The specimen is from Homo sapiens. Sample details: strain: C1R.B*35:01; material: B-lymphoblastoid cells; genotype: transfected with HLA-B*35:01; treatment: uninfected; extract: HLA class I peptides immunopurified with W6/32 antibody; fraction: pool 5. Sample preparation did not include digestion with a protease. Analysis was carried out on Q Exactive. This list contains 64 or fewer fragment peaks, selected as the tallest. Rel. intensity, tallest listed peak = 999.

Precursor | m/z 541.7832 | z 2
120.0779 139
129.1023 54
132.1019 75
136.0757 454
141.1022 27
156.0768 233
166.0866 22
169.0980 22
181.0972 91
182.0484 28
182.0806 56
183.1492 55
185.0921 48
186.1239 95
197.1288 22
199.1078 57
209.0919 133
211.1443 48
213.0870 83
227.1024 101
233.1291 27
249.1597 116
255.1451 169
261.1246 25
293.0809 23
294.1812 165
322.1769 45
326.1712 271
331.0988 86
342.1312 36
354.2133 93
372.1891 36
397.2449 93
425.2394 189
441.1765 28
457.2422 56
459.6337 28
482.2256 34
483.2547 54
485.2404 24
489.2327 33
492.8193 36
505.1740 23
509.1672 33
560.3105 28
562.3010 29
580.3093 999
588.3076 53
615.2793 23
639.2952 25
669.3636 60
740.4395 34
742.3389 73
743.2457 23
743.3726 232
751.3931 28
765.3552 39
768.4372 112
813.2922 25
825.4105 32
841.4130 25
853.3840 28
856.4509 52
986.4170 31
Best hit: EPIYPEVVH [99%]
PTMs: none; Chemical formula: C51H75N11O15; Calculated monoisotopic mass: 1081.5444 Da; Bond coverage: 7 of 8; Protein match: Serine/threonine-protein phosphatase 2A 56 kDa regulatory subunit gamma isoform (PPP2R5C, Q13362); Residues: 89-97; Residues the ladder does not order: E1-P2
Fragment assignments:
580.3093  y5+
136.0757  immonium Y
326.1712  internal-PEV
156.0768  y1+
743.3726  y6+
425.2394  internal-PEVV
255.1451  y2+
209.0919  b2-H2O+
227.1024  b2+
354.2133  y3+
199.1078  a2+
183.1492  internal-PI-CO
483.2547  y4+
856.4509  y7+
211.1443  internal-PI
322.1769  b3-H2O+
372.1891  y6++
489.2327  internal-YPEV
562.3010  y5-H2O+
233.1291  y4-H2O++
261.1246  internal-YP
485.2404  b4-H2O+